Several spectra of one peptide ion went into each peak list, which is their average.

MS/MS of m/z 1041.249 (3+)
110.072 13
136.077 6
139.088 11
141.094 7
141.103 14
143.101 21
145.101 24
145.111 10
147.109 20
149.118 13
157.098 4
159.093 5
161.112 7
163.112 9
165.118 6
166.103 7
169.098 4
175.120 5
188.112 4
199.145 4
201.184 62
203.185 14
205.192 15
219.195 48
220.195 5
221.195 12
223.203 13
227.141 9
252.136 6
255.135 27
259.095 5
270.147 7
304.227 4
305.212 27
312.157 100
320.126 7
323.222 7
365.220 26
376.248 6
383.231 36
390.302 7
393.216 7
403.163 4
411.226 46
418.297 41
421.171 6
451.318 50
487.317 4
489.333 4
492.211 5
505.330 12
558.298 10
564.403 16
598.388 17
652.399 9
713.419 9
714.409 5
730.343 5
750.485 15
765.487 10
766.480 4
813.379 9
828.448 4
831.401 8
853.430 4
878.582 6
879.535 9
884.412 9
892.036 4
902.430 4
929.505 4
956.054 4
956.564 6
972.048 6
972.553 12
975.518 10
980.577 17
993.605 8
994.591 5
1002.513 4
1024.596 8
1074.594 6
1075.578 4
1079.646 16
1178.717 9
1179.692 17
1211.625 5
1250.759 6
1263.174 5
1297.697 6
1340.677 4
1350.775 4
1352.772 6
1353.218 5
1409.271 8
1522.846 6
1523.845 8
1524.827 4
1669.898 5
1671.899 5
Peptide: (+304.21)-ISFLIDADGK(+304.21)IEHVFDDFK(+304.21) (prob. 99%)
Modifications: an iTRAQ 8-plex tag on the N-terminus, an iTRAQ 8-plex tag on K10 and an iTRAQ 8-plex tag on K19
Protein match: Peroxiredoxin Bcp (bcp, P0AE52)
Protein positions: 122-140
What each peak is:
451.318  y1
418.297  b1
305.212  cleaved tag
598.388  y2
1179.692  b8
110.072  imm H
972.553  y11²⁺ 13C
505.330  b2
765.487  b4
975.518  y5
713.419  y3
652.399  b3
993.605  b6
1024.596  b13²⁺
390.302  a1
1352.772  y18²⁺
956.564  b12²⁺ 13C
878.582  b5
1074.594  y6
972.048  y11²⁺
1211.625  y7
994.591  b6 13C
766.480  b4 13C
487.317  b2-H2O
828.448  y4
1340.677  y8
956.054  b12²⁺

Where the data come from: Material from Escherichia coli was analysed. Frag. method: HCD.